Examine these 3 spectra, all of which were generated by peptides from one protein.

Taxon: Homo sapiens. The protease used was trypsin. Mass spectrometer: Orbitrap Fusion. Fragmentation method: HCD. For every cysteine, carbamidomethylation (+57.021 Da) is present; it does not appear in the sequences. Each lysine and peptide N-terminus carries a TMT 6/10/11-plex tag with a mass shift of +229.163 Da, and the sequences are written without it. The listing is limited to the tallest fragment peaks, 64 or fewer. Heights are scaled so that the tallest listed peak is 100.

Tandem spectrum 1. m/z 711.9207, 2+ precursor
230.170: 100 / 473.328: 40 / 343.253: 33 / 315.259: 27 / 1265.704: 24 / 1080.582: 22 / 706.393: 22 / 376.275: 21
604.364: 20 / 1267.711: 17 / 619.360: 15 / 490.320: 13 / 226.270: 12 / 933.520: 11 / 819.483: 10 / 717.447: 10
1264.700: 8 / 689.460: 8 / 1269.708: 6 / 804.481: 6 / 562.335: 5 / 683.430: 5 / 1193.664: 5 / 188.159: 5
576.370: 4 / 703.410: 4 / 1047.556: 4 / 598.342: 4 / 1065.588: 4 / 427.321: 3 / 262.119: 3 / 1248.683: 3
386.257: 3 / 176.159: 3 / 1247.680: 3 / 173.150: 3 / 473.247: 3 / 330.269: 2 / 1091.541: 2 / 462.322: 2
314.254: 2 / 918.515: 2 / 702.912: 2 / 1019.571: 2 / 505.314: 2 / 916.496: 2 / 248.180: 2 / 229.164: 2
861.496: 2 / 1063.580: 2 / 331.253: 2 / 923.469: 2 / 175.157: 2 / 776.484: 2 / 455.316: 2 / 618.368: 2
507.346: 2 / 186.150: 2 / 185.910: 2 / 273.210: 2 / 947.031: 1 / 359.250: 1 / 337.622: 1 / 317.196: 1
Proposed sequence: IFNLSGGEK 99%
Ions assigned: y1 = 376.275 | y2 = 505.314 | y3 = 562.335 | y4 = 619.360 | y5 = 706.393 | y6 = 819.483 | y7 = 933.520 | y8 = 1080.582 | b1 = 343.253 | b2 = 490.320 | b3 = 604.364 | b4 = 717.447 | b5 = 804.481 | b6 = 861.496 | b7 = 918.515 | b8 = 1047.556 | y1-17 = 359.250 | y7-17 = 916.496 | a1 = 315.259 | a2 = 462.322 | a3 = 576.370 | a5 = 776.484 | a8 = 1019.571 | p-18^2 = 702.912 | p-17^2 = 703.410 | internal FN = 262.119 | intact tag = 230.170

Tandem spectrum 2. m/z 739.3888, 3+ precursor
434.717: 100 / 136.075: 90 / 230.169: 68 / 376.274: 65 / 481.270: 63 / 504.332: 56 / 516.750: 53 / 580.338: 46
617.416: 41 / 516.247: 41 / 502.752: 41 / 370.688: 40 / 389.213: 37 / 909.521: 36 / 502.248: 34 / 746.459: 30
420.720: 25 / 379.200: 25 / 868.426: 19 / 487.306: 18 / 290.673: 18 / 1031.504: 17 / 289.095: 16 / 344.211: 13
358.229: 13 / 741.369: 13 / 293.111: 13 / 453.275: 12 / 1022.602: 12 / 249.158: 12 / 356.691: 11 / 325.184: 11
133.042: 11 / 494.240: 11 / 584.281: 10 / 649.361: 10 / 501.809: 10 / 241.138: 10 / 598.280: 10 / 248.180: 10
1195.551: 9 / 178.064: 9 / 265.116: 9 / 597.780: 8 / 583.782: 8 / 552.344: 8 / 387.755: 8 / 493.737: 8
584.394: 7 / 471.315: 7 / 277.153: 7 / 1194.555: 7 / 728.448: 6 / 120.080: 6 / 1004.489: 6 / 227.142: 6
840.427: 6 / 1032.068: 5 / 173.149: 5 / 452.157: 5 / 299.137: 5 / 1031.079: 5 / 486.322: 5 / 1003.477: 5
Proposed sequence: NHVCQYYIYELQK 99%
Ions assigned: y1 = 376.274 | y2 = 504.332 | y3 = 617.416 | y4 = 746.459 | y5 = 909.521 | y6 = 1022.602 | b1 = 344.211 | b2 = 481.270 | b2^2 = 241.138 | b3 = 580.338 | b3^2 = 290.673 | b4^2 = 370.688 | b5 = 868.426 | b5^2 = 434.717 | b6^2 = 516.247 | b7 = 1194.555 | b7^2 = 597.780 | y2-18 = 486.322 | y2-17 = 487.306 | y4-18 = 728.448 | a2 = 453.275 | a3 = 552.344 | a5 = 840.427 | internal YI-28 = 249.158 | internal YE-28 = 265.116 | internal YI = 277.153 | internal CQ = 289.095 | internal YE = 293.111 | internal CQY = 452.157 | C(cam) immonium = 133.042 | Y immonium = 136.075 | intact tag = 230.169 | b6^2 iso1 = 516.750 | b7^2 iso1 = 598.280 | b7 iso1 = 1195.551

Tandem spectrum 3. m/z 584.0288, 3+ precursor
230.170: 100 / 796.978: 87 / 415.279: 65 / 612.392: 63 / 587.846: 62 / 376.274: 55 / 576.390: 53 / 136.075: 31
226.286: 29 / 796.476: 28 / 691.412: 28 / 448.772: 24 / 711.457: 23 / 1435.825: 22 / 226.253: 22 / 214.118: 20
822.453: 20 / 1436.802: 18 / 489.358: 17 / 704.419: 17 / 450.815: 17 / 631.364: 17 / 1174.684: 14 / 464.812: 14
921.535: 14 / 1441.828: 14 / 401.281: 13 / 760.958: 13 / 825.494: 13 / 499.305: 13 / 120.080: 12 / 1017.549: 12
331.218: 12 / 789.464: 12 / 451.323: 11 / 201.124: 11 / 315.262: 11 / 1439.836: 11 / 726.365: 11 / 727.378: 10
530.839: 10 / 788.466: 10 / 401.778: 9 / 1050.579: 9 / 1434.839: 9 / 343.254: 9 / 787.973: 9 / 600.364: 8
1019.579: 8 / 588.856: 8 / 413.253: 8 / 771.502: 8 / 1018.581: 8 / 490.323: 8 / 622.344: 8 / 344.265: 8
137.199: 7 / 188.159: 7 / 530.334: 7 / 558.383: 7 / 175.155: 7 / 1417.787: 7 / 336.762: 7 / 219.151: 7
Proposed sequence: LKEVMDSLK 99%
Ions assigned: y1 = 376.274 | y2 = 489.358 | y3 = 576.390 | y4 = 691.412 | y5 = 822.453 | y6 = 921.535 | y7 = 1050.579 | y8^2 = 704.419 | b1 = 343.254 | b3^2 = 415.279 | b4^2 = 464.812 | b5^2 = 530.334 | b6 = 1174.684 | b6^2 = 587.846 | b7^2 = 631.364 | y3-18 = 558.383 | a1 = 315.262 | intact tag = 230.170

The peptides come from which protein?
Structural maintenance of chromosomes protein 4 (SMC4, Q9NTJ3).

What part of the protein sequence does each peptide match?
NHVCQYYIYELQK (320-332), LKEVMDSLK (460-468), IFNLSGGEK (1188-1196).

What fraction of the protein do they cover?
Residue count: 31 covered of 1288 total (2%).